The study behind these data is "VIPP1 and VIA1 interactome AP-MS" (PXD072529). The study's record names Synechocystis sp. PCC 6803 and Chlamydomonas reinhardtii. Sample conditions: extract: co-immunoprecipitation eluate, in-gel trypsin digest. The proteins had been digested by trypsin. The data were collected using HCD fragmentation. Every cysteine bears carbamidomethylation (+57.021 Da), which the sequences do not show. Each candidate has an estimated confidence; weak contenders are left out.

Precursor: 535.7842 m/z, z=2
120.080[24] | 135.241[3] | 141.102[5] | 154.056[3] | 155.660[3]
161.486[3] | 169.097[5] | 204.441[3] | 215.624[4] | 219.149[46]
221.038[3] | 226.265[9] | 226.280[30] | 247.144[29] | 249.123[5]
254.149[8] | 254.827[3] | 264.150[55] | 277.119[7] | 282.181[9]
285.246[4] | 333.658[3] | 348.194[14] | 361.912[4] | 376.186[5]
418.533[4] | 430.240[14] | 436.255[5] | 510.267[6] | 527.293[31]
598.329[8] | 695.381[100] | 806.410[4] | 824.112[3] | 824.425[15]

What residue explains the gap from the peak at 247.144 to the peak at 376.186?
Delta = 129.042; match: glutamate (E) (residue mass 129.043).

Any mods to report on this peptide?
No modification to report.

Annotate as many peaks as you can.
430.240 y4 | 527.293 y5 | 264.150 y5++ | 598.329 y6 | 695.381 y7 | 348.194 y7++ | 824.425 y8 | 247.144 b2 | 376.186 b3 | 510.267 y5-NH3 | 806.410 y8-H2O | 219.149 a2 | 141.102 internal-PA-CO | 169.097 internal-PA | 249.123 internal-FE-CO | 277.119 internal-FE | 120.080 Imm-F

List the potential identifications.
VFEPAPPGTR (prob. 99%)